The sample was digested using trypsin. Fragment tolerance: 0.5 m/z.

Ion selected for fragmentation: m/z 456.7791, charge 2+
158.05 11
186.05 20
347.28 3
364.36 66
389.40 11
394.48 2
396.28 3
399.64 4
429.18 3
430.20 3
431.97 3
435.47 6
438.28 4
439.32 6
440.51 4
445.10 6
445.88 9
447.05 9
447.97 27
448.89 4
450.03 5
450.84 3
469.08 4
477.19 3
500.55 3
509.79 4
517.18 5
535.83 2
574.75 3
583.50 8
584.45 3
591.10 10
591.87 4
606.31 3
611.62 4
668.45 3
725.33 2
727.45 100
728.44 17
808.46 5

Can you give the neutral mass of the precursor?
Computed: 911.544 Da. Method: (m/z − 1.00728) × 2.

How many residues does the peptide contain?
Number of residues: 9.

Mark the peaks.
347.28: y_3+ +TVK; 517.18: y_5+ +GI; 727.45: y_7+ +PL; 364.36: y_7++; 186.05: b_2+ +NA; 396.28: b_4+ +PL; 158.05: a_2+; 447.97: precursor-H2O++; 728.44: y_7+ isotope

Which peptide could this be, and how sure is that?
NAPLGITVK
Reliability: highly likely
Lower-ranked matches: none found